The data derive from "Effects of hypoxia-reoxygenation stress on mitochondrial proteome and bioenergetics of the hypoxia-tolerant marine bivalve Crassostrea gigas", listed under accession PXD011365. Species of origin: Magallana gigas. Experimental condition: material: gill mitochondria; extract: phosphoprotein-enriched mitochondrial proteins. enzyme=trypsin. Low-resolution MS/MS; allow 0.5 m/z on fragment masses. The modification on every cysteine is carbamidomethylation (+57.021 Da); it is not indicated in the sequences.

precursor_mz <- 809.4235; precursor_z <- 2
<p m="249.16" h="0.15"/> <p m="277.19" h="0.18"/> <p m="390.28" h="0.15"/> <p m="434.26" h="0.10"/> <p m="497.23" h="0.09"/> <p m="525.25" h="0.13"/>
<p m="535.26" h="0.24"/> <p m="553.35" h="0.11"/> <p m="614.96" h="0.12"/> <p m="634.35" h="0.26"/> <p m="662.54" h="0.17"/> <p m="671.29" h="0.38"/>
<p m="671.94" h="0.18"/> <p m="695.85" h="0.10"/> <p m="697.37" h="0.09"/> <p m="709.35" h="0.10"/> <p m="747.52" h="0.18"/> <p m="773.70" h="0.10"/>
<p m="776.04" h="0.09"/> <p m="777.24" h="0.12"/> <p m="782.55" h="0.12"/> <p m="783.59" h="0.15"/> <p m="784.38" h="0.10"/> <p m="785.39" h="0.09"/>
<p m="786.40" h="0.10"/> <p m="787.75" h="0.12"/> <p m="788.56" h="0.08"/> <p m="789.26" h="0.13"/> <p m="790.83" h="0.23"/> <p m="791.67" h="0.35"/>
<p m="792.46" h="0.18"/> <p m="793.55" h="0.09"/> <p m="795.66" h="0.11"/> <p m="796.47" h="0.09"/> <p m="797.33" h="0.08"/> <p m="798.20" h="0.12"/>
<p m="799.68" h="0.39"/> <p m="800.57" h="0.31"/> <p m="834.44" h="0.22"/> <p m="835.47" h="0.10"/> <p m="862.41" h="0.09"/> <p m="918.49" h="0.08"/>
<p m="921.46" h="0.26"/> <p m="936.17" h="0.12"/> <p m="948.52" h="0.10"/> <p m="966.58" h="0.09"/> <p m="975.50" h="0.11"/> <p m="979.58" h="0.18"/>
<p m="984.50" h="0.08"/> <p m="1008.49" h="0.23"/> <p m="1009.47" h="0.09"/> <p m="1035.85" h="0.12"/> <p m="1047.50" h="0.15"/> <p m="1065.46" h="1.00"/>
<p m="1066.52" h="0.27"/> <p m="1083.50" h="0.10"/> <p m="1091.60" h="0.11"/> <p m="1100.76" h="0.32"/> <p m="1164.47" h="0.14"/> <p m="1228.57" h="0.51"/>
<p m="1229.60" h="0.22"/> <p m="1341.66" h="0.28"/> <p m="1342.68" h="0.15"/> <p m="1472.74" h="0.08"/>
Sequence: YILYGSSSIVTGETK, 99%
Modifications: none
Theoretical neutral mass: 1616.8298 Da
Precursor error: +1.7 ppm
Share of listed intensity explained: 52%
Residues whose order the peaks leave open: Y1-I2, G12-K15
Fragment annotation: 249.16 a2; 277.19 b2; 390.28 b3; 434.26 y4; 525.25 a4; 535.26 y5 or b4-H2O; 553.35 b4; 614.96 y12++; 634.35 y6; 671.29 y13++; 697.37 b6; 747.52 y7; 834.44 y8; 835.47 y8 iso1; 921.46 y9; 984.50 b9; 1008.49 y10; 1009.47 y10 iso1; 1047.50 y11-H2O; 1065.46 y11; 1066.52 y11 iso1; 1083.50 b10; 1228.57 y12; 1229.60 y12 iso1; 1341.66 y13; 1342.68 y13 iso1